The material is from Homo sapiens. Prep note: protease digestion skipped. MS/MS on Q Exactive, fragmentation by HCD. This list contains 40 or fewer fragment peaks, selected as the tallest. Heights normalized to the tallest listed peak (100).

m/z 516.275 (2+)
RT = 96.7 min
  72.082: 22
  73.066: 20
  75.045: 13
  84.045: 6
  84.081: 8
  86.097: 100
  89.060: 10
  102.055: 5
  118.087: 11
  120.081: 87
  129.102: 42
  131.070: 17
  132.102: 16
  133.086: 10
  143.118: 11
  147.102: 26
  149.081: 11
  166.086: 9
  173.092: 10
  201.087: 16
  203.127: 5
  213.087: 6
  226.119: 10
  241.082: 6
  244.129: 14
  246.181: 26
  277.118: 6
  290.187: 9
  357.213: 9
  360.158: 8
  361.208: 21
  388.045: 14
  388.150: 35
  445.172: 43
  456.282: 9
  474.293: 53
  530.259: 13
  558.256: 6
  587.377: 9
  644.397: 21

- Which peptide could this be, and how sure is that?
  [Gln->pyro-Glu]-QEFGILDKV, almost certain

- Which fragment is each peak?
  - imm V, 72.082
- a1, 84.045
- imm K-NH3, 84.081
- imm L/I, 86.097
- imm E, 102.055
- y1, 118.087
- imm F, 120.081
- a2, 213.087
- b2, 241.082
- internal DK, 244.129
- y2, 246.181
- internal EF, 277.118
- internal LDK, 357.213
- a3, 360.158
- y3, 361.208
- b3, 388.150
- b4, 445.172
- y4-H2O, 456.282
- y4, 474.293
- a5, 530.259
- b5, 558.256
- y5, 587.377
- y6, 644.397

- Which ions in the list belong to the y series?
  y1, y2, y3, y4, y5 and y6.

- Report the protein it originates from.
  ATP-dependent Clp protease proteolytic subunit, mitochondrial (CLPP, Q16740), residues 236 to 244.

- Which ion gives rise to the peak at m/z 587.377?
  At m/z 587.377: y5, corresponding to the last 5 residues (ILDKV), charge 1+.

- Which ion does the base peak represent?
  The annotation at m/z 86.097 is imm L/I, which stands for the immonium ion of leucine or isoleucine.